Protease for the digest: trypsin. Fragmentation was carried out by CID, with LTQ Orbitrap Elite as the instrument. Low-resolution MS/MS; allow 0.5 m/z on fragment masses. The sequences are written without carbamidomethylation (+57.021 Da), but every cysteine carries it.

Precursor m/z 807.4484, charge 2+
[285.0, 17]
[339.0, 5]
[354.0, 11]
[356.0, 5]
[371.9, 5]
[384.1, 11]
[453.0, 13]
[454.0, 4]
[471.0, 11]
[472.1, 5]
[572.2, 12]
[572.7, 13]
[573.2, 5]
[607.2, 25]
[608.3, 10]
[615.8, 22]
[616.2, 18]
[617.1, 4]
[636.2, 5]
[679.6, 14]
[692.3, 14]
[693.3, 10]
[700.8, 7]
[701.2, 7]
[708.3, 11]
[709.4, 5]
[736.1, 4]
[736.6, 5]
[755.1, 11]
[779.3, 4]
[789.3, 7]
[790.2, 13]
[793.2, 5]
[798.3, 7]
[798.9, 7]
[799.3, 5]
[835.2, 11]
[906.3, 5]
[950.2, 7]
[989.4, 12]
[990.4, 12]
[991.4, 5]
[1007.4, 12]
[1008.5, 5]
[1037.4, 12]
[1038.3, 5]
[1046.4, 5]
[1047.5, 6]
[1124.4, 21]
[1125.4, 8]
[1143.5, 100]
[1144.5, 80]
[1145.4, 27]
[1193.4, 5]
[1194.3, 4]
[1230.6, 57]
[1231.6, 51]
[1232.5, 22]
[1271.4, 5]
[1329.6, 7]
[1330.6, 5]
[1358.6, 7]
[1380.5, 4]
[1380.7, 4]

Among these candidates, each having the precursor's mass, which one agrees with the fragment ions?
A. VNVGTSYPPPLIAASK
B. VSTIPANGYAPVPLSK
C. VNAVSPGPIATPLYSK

C
The b and y ion matches total 6 for A, 2 for B and 18 for C.

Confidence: very strong
Peak identities:
mz,ion
285.0,b3
356.0,a4
384.1,b4
453.0,b5-H2O
471.0,b5
472.1,b5 M+1
572.7,y11++
607.2,y5 or b7-H2O
615.8,y12++
700.8,y14++
708.3,y6
709.4,y6 M+1
779.3,y7
798.3,precursor-H2O++
835.2,b9
906.3,b10
989.4,y9
1007.4,b11
1008.5,b11 M+1
1046.4,y10
1143.5,y11
1144.5,y11 M+1
1230.6,y12
1231.6,y12 M+1
1329.6,y13
1330.6,y13 M+1
1380.7,b14